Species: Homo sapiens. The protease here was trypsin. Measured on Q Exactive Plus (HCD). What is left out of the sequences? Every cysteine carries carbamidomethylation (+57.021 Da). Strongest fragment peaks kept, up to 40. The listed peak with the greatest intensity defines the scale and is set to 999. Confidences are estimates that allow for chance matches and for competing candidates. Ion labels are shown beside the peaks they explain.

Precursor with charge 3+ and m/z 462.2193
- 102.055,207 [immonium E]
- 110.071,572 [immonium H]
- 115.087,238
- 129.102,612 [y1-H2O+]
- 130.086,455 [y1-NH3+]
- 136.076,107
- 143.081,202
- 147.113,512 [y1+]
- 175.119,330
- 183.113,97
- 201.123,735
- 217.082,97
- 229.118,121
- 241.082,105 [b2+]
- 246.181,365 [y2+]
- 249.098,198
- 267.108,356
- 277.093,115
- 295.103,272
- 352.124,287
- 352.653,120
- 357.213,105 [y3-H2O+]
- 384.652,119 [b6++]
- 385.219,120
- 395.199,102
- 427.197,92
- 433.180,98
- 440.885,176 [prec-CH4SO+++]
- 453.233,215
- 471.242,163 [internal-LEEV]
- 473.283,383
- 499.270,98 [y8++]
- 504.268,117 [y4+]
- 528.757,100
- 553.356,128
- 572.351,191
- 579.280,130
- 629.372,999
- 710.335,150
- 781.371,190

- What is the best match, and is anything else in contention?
  [-17.0265]-QEM[+15.9949]HKDLEEVK, probability 99%

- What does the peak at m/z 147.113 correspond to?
  m/z 147.113: y1+, the last residue (K), charge 1+.

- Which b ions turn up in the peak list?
  b2 and b6.